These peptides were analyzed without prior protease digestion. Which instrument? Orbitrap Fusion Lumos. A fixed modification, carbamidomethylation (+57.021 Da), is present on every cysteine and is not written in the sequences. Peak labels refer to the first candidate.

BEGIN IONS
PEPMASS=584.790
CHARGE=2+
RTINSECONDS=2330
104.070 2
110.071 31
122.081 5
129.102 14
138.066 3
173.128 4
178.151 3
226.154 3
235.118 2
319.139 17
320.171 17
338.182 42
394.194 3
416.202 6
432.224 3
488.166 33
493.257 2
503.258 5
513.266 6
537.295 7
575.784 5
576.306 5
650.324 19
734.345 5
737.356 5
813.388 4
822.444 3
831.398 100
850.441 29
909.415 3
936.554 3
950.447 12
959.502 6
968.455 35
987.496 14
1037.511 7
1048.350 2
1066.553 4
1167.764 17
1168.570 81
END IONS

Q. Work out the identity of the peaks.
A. y2 +HY at 319.139; y3 +L at 432.224; y4 +A at 503.258; y7 +GSS at 734.345; y8 +P at 831.398; y8^2+ at 416.202; y9 +H at 968.455; b3 +SLH at 338.182; b8 at 737.356; b9 +L at 850.441; b10 +H at 987.496; y8-18 at 813.388; y9-18 at 950.447; b3-18 at 320.171; a2 at 173.128; a9 at 822.444; a10 at 959.502; precursor-18^2+ at 575.784; precursor at 1168.570; HP internal at 235.118; PGSSAL internal at 513.266; Imm-H at 110.071

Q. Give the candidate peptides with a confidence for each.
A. {"SLHPGSSALHY": "99%"}

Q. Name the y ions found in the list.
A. y2, y3, y4, y7, y8 and y9.